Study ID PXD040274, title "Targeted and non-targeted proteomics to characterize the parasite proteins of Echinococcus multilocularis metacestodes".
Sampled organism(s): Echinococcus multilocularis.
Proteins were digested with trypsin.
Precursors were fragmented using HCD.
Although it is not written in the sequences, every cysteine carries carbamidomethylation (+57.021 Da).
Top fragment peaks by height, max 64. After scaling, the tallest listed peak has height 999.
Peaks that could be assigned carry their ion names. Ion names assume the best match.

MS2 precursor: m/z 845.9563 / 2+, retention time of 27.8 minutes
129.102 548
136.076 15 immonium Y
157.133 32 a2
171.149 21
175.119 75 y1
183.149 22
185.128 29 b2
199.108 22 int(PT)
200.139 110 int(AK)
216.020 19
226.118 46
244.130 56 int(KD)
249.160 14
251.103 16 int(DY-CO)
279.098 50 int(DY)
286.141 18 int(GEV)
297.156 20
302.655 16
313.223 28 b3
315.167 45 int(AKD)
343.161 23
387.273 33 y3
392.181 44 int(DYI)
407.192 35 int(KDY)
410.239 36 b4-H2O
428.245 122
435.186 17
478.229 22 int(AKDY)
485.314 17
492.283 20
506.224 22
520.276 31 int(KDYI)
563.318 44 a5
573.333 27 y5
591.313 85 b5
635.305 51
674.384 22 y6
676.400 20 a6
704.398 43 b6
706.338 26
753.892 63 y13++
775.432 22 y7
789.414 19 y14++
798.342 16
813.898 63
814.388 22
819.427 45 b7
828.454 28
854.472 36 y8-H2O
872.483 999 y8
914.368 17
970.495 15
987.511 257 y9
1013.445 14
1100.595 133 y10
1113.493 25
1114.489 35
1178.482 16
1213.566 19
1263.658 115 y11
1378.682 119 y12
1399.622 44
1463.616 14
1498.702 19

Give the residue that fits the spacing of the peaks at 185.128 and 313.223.
The gap is 128.095, which matches lysine (K), residue mass 128.095.

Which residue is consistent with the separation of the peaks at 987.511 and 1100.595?
With a residue mass of 113.084, leucine or isoleucine (L/I) matches the gap of 113.084.

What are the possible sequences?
{"IAKDYIDPTTGEVLR": "99%"}

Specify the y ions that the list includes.
y1, y3, y5, y6, y7, y8, y9, y10, y11, y12, y13 and y14.

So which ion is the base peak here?
At m/z 872.483: y8, corresponding to the last 8 residues (PTTGEVLR), charge 1+.

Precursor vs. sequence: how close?
Calc. m/z 845.9542, error +2.5 ppm.

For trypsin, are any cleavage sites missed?
After K3; 1 in total.